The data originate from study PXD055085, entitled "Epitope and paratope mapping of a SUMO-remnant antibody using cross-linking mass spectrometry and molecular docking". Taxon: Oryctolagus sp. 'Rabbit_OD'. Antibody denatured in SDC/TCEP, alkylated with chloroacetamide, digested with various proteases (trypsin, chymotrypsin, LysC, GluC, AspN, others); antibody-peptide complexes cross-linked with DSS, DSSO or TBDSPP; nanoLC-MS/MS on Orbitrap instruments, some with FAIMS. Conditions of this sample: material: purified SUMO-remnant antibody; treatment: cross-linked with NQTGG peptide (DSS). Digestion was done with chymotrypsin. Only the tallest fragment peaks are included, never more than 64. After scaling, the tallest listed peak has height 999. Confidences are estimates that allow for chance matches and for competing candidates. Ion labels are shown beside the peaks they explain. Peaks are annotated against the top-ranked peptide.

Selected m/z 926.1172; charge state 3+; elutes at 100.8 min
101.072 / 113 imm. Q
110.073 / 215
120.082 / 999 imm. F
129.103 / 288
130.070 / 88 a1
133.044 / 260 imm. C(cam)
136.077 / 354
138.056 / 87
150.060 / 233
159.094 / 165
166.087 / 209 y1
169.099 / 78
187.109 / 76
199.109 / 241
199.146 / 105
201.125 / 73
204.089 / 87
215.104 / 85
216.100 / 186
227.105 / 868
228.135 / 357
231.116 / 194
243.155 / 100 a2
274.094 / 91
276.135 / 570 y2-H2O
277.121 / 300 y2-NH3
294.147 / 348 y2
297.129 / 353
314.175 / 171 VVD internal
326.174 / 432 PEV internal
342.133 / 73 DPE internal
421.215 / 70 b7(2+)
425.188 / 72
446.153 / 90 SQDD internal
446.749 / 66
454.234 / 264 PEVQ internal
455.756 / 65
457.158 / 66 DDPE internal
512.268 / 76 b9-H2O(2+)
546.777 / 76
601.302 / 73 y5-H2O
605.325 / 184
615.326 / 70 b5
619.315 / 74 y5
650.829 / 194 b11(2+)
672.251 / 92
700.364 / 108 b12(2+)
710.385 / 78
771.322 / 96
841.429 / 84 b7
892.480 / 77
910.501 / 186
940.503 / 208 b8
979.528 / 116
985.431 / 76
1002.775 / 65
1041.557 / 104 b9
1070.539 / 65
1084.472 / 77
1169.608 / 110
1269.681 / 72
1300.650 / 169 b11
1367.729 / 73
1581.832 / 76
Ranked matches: {"(+26.02)-MISRTPEVTC(+57.02)VVVDVSQDDPEVQF": "30%", "something unlisted": "70%"}